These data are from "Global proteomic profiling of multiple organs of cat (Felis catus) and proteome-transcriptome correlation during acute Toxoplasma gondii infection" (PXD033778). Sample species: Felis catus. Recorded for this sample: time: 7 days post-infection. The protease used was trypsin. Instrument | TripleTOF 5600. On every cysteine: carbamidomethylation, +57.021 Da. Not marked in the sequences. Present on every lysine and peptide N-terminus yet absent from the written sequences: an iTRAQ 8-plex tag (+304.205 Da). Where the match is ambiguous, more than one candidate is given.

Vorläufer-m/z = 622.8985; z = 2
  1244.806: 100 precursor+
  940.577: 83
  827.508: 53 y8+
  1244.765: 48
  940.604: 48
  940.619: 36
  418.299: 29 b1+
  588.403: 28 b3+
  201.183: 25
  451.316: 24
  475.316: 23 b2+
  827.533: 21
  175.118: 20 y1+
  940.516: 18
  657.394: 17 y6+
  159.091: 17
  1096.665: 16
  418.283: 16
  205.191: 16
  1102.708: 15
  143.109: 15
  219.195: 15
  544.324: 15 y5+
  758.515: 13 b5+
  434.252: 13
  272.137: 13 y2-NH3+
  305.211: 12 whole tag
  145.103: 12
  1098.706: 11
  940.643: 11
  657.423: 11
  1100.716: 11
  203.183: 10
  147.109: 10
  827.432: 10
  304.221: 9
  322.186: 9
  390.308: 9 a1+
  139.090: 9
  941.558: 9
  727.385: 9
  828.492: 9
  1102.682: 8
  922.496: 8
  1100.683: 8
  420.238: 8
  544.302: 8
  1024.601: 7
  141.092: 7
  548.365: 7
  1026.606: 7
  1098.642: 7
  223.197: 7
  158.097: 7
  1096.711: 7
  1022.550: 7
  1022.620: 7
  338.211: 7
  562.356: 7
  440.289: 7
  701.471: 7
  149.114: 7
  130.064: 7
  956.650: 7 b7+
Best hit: LGIIGVVNR
Est. probability: 0.99
Modified residues: only the fixed ones | Molecular formula: C49[13C]7H101N16[15N]O14 | Calculated mass: 1243.7919 Da | Error: -7.6 ppm | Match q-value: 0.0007 | Neutral mass: 1243.782 Da | Stretches of unproven order: none